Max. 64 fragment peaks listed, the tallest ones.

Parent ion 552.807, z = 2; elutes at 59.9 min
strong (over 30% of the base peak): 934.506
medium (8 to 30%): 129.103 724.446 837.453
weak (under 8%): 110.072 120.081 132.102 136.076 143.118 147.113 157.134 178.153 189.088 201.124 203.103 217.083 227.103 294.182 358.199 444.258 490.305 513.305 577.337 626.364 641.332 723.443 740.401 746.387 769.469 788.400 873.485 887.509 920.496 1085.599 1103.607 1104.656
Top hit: GLPPYSPVFK
ID confidence: 0.99
Mods: none
Theoretical neutral mass: 1103.6015 Da
Intensity explained: 76%
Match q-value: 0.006
From protein: Mitochondrial carrier homolog 1 (MTCH1, Q9NZJ7)
Neutral mass: 1103.599 Da
Order taken from the database: G1-L2, P7-V8
Fragment matches: 934.506 -> y8; 837.453 -> y7; 129.103 -> y1-H2O; 136.076 -> Y immonium; 641.332 -> internal-PPYSPV; 740.401 -> y6; 120.081 -> F immonium; 143.118 -> a2; 147.113 -> y1; 294.182 -> y2; 490.305 -> y4; 577.337 -> y5

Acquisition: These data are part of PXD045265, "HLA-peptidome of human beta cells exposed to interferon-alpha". Organism: Homo sapiens. The peptides under study were measured in the absence of a protease digestion step. The instrument used was Q Exactive HF.